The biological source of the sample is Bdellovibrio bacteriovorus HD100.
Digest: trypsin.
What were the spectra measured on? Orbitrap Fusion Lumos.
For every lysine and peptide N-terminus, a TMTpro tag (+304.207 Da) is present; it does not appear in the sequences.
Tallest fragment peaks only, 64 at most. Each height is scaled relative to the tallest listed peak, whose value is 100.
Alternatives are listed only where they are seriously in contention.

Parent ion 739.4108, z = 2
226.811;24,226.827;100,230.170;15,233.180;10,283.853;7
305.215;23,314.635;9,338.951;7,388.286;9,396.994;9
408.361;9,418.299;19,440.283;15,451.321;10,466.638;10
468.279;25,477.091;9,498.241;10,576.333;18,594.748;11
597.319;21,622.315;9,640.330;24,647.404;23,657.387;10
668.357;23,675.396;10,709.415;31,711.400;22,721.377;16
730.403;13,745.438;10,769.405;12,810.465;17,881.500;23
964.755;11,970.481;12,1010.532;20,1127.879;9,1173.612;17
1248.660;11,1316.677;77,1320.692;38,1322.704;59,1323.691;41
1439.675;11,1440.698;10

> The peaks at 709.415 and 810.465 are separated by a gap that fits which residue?
Subtraction gives 101.050, which matches the residue mass of threonine (T) (101.048).

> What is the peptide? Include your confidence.
YEATGSGGK
Estimated probability: 99%

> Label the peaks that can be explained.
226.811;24 [unassigned],226.827;100 [unassigned],230.170;15 [unassigned],233.180;10 [unassigned],283.853;7 [unassigned]
305.215;23 [intact tag],314.635;9 [unassigned],338.951;7 [unassigned],388.286;9 [unassigned],396.994;9 [unassigned]
408.361;9 [unassigned],418.299;19 [unassigned],440.283;15 [a1],451.321;10 [y1],466.638;10 [unassigned]
468.279;25 [b1],477.091;9 [unassigned],498.241;10 [unassigned],576.333;18 [unassigned],594.748;11 [unassigned]
597.319;21 [b2],622.315;9 [unassigned],640.330;24 [unassigned],647.404;23 [unassigned],657.387;10 [unassigned]
668.357;23 [b3],675.396;10 [unassigned],709.415;31 [y5],711.400;22 [unassigned],721.377;16 [unassigned]
730.403;13 [prec-H2O++],745.438;10 [unassigned],769.405;12 [b4],810.465;17 [y6],881.500;23 [y7]
964.755;11 [unassigned],970.481;12 [b7],1010.532;20 [unassigned],1127.879;9 [unassigned],1173.612;17 [unassigned]
1248.660;11 [unassigned],1316.677;77 [unassigned],1320.692;38 [unassigned],1322.704;59 [unassigned],1323.691;41 [unassigned]
1439.675;11 [unassigned],1440.698;10 [unassigned]